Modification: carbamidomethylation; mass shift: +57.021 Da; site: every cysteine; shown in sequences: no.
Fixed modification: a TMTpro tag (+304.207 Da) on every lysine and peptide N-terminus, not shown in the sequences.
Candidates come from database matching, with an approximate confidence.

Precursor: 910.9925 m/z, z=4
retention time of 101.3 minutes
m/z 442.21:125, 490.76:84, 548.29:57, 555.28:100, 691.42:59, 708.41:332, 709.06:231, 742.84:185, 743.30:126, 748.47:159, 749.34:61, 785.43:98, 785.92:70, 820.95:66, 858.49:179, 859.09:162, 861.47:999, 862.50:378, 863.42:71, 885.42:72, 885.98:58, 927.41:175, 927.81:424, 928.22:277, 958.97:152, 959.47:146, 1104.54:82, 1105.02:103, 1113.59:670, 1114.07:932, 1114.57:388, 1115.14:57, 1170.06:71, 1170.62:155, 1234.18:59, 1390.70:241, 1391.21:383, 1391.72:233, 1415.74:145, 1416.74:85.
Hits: {"DTGIGIPSEQLPVIFEAFQQADGTTNRK": "90%"}
Mods: only the fixed ones | Formula: C149[13C]14H260N38[15N]4O51 | Calculated monoisotopic mass: 3639.9394 Da | Explained intensity: 56% | From protein: Circadian input-output histidine kinase CikA (KY5_2675, A0A291Q895) | Neutral mass: 3639.941 Da | Order not fixed by the main ion series: D1-I4, P7-E9, P12-I14, F18-A21, G23-K28
Assignments:
| m/z | ion |
|---|---|
| 490.76 | y(6)^2+ |
| 548.29 | y(7)^2+ |
| 691.42 | b(4) |
| 708.41 | b(11)^2+ |
| 742.84 | y(17)^3+ |
| 748.47 | b(5) |
| 749.34 | b(5) iso1 |
| 785.43 | y(11)^2+ |
| 820.95 | y(12)^2+ |
| 861.47 | b(6) |
| 862.50 | b(6) iso1 |
| 885.42 | y(13)^2+ |
| 927.41 | b(15)-H2O^2+ or y(22)^3+ |
| 958.97 | y(14)^2+ |
| 1104.54 | y(17)-H2O^2+ |
| 1114.07 | y(17)^2+ |
| 1170.62 | y(18)^2+ |
| 1234.18 | y(19)^2+ |
| 1391.21 | y(22)^2+ |
| 1415.74 | b(11) |
| 1416.74 | b(11) iso1 |

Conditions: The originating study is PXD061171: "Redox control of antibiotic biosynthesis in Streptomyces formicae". Species of origin: Streptomyces formicae. Conditions of this sample: material: whole-cell biomass; medium: SFM agar; time: 5 days growth. The protein sample was treated with trypsin for digestion. Fragmentation by CID; spectra measured on Orbitrap Eclipse. Fragment masses are of low resolution, good to about 0.5 m/z.